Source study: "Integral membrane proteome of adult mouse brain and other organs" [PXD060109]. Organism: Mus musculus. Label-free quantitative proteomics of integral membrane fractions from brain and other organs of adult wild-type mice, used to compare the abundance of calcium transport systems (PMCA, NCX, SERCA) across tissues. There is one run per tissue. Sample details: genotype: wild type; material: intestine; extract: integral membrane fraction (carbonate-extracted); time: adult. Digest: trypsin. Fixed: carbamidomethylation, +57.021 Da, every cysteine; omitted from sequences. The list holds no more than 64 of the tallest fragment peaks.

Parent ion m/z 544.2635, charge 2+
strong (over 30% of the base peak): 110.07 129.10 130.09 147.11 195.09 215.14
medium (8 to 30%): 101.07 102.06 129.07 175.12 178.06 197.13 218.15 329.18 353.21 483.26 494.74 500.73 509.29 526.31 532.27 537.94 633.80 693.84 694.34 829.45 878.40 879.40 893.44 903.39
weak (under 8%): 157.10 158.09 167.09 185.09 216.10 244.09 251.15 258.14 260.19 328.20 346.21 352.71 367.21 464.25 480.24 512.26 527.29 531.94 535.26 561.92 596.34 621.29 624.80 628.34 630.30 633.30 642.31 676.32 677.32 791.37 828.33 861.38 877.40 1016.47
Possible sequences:
1. GHADM[Oxidation]ASAALK - 90%
Mods: oxidation on M5
Calculated mass: 1086.5128 Da
Precursor error: -0.3 ppm
Bonds covered: 3 of 10
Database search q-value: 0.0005
Protein match: Glycerophosphodiester phosphodiesterase 1 (Gde1, Q9JL56)
Protein positions: 177-187
Measured neutral mass: 1086.512 Da
Peak assignments:
mz,ion
110.07,Imm-H
129.10,y1-H2O
130.09,y1-NH3
147.11,y1
167.09,a2
195.09,b2
260.19,y2
512.26,precursor-CH4SO++
535.26,precursor-H2O++
828.33,b9
893.44,y9